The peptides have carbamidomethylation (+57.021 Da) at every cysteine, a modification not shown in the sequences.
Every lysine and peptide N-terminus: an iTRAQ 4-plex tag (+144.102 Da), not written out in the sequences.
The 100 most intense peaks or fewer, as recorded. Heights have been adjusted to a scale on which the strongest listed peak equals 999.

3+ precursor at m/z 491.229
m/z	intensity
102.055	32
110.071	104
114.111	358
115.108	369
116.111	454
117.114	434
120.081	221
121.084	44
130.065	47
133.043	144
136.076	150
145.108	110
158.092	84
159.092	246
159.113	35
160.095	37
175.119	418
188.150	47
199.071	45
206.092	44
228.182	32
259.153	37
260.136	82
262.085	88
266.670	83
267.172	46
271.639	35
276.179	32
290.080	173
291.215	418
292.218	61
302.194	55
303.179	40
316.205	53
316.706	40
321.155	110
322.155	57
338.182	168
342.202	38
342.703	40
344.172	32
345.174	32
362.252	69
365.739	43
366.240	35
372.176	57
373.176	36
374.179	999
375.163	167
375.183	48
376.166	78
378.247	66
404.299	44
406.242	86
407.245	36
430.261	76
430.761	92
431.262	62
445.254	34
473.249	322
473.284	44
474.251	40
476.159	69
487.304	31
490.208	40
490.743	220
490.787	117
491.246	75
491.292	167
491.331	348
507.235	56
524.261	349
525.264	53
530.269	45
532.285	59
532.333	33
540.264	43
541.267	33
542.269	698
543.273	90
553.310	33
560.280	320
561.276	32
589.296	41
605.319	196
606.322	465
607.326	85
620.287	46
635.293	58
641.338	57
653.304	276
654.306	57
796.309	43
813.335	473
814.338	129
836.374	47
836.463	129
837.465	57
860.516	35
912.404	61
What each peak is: 175.119: y1 +R, 338.182: y2 +Y, 524.261: y3 +W, 653.304: y4 +E, 813.335: y5 +C, 912.404: y6 +V, 259.153: b2 +GG, 374.179: b3 +D, 473.249: b4 +V, 560.280: b5 +S, 158.092: y1-NH3, 321.155: y2-NH3, 507.235: y3-NH3, 635.293: y4-H2O, 796.309: y5-NH3, 542.269: b5-H2O, 641.338: b6-H2O, 445.254: a4, 532.285: a5, 262.085: int(CE-CO), 290.080: int(CE), 476.159: int(CEW), 102.055: E immonium, 133.043: C(cam) immonium, 136.076: Y immonium, 159.092: W immonium, 145.108: intact tag, 114.111: reporter, 115.108: reporter, 116.111: reporter, 117.114: reporter, 160.095: W immonium isotope, 375.183: b3 isotope, 474.251: b4 isotope, 525.264: y3 isotope, 543.273: b5-H2O isotope, 654.306: y4 isotope, 814.338: y5 isotope
Peptide matches:
1. GGDVSVCEWYR (99%)
Mods: only the fixed ones | Molecular formula: C61[13C]3H94N17[15N]O20S | Calculated mass: 1470.6683 Da | Cleavages seen: 9 of 10 | Organism: Mus musculus | Neutral mass: 1470.665 Da

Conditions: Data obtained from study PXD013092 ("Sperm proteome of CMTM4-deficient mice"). The sample material stems from Mus musculus. The sample: material: sperm; itraq mix: Cmtm4 knockout and wild type. Peptides were produced with trypsin as the protease. Measurements were performed with Q Exactive as the instrument.